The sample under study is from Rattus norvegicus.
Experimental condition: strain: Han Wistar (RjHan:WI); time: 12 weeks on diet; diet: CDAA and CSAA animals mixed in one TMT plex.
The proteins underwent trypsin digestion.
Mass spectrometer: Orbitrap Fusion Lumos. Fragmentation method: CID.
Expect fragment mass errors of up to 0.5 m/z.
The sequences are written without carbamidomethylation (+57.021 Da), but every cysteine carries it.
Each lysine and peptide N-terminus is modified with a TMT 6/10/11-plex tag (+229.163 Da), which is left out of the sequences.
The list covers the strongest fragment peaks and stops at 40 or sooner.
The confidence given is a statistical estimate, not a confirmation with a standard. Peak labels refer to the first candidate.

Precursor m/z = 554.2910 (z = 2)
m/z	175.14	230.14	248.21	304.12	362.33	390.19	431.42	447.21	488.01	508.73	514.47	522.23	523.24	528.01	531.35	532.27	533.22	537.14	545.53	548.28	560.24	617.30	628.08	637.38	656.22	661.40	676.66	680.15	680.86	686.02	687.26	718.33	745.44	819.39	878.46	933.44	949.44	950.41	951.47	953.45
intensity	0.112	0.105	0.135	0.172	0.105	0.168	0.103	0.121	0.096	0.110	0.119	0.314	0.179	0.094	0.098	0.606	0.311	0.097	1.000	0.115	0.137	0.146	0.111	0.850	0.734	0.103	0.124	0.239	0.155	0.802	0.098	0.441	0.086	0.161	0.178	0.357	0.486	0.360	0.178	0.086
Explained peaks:
- 545.53: precursor-H2O++
- 532.27: a3+
- 718.33: y7+
- 933.44: b7+
- 390.19: y3+ or b1+
- 819.39: b6+
- 617.30: b4+
- 560.24: b3+
- 447.21: b2+
- 548.28: y5+
- 175.14: y1+
- 362.33: a1+
- 661.40: y6+
Top hit: CGLGTTNR
Match probability: 99%
Molecular formula: C41[13C]4H79N14[15N]O15S
Theoretical neutral mass: 1106.5705 Da
Error: -2.8 ppm
Matched intensity: 36%
Bonds covered: 6 of 7
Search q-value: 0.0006
Protein: Polymeric immunoglobulin receptor (Pigr, P15083)
Protein positions: 110-117
Neutral mass: 1106.567 Da